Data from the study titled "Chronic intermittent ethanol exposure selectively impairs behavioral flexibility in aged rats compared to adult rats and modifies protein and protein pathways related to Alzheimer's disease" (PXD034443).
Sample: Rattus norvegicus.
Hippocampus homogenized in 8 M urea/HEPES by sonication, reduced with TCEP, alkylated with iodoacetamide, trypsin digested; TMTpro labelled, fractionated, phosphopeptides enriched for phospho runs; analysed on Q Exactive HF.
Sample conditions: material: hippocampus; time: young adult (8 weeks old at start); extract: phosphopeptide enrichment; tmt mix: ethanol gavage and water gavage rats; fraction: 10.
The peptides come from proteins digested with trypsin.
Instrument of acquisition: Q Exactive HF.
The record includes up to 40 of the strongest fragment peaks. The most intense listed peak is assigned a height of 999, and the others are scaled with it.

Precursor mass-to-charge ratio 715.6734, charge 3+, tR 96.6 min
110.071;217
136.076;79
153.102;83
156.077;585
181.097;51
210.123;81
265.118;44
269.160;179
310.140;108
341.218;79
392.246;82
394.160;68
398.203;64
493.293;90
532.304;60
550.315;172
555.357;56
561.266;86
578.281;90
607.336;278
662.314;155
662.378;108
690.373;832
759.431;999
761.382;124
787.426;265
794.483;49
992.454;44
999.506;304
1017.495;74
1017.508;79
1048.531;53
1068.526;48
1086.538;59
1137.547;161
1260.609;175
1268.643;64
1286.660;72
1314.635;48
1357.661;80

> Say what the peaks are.
156.077 [y1 +H], 269.160 [y2 +L], 398.203 [y3 +E], 561.266 [y4 +Y], 662.314 [y5 +T], 761.382 [y6 +V], 1048.531 [y9 +SSL], 1260.609 [y11 +PD], 1357.661 [y12 +P], 392.246 [b1 +(+304.21)-S], 493.293 [b2 +T], 550.315 [b3 +G], 607.336 [b4 +G], 532.304 [b3-H2O], 690.373 [b5-H3PO4], 787.426 [b6-H3PO4], 999.506 [b8-H3PO4], 1086.538 [b9-H3PO4], 1286.660 [b11-H3PO4], 265.118 [internal TY], 310.140 [internal PPD], 394.160 [internal TYE], 110.071 [imm. H], 136.076 [imm. Y]

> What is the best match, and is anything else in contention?
1) (+304.21)-STGGT(+79.97)PPDSSLVTYELH (0.99)

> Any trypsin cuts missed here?
No missed sites.

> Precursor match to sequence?
Referenced to the computed m/z of 715.6739, the error is -0.7 ppm.

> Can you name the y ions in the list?
y1, y2, y3, y4, y5, y6, y9, y11 and y12.

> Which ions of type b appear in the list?
b1, b2, b3 and b4.